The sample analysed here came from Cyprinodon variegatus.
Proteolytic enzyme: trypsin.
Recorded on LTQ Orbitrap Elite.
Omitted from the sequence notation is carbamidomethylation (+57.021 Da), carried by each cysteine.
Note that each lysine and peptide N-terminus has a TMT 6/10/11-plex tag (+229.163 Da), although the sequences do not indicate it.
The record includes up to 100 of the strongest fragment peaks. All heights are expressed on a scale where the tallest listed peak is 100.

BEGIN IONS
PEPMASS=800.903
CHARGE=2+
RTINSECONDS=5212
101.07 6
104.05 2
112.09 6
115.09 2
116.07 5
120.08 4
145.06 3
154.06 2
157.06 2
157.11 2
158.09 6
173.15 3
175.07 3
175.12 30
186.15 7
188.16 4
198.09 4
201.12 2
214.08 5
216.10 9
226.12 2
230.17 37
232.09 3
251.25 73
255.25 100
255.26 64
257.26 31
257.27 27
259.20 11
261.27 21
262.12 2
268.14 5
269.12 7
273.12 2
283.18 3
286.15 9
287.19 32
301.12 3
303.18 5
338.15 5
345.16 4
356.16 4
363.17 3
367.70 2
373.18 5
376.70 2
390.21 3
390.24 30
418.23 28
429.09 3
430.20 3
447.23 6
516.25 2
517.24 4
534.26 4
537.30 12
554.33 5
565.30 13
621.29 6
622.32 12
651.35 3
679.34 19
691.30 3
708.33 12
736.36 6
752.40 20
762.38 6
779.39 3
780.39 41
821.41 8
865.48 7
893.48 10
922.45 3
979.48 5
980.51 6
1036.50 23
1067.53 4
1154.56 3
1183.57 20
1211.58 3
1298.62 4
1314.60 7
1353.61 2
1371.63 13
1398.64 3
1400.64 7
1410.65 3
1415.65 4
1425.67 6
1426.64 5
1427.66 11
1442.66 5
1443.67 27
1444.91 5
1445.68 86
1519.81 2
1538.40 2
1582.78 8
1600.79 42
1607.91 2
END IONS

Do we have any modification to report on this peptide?
Negative.

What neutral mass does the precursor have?
Take the m/z, subtract 1.00728, multiply what remains by 2, and you get 1599.791 Da.

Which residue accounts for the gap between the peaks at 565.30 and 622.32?
Taking the difference yields 57.02, in agreement with glycine (G), residue mass 57.02.

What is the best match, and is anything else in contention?
GMFGGTISSSGSQR
Probability correct: 0.99

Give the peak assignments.
imm. Q = 101.07 | imm. M = 104.05 | imm. R-NH3 = 112.09 | imm. F = 120.08 | y1-H2O+ = 157.11 | y1-NH3+ = 158.09 | y1+ = 175.12 | internal-GGT-H2O = 198.09 | internal-SSG-H2O = 214.08 | internal-GGT = 216.10 | tag ion = 230.17 | internal-SSG = 232.09 | a1+ = 259.20 | internal-FGG = 262.12 | internal-GSQ = 273.12 | y2-NH3+ = 286.15 | b1+ = 287.19 | y2+ = 303.18 | internal-FGGT = 363.17 | y3-NH3+ = 373.18 | y3+ = 390.21 | a2+ = 390.24 | b2+ = 418.23 | y4-NH3+ = 430.20 | y4+ = 447.23 | y5-H2O+ = 516.25 | y5-NH3+ = 517.24 | y5+ = 534.26 | a3+ = 537.30 | b3+ = 565.30 | y6+ = 621.29 | b4+ = 622.32 | a5+ = 651.35 | b5+ = 679.34 | y7-NH3+ = 691.30 | y7+ = 708.33 | a6+ = 752.40 | b6-H2O+ = 762.38 | b6+ = 780.39 | y8+ = 821.41 | a7+ = 865.48 | b7+ = 893.48 | y9+ = 922.45 | y10+ = 979.48 | b8+ = 980.51 | y11+ = 1036.50 | b9+ = 1067.53 | b10+ = 1154.56 | y12+ = 1183.57 | b11+ = 1211.58 | b12+ = 1298.62 | y13+ = 1314.60 | p+ = 1600.79

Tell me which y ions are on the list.
y1, y2, y3, y4, y5, y6, y7, y8, y9, y10, y11, y12 and y13.

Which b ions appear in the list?
b1, b2, b3, b4, b5, b6, b7, b8, b9, b10, b11 and b12.

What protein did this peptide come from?
Acyl-coenzyme A oxidase (A0A3Q2GIA7), residues 88 to 101 (other genes whose proteins hold it: 1).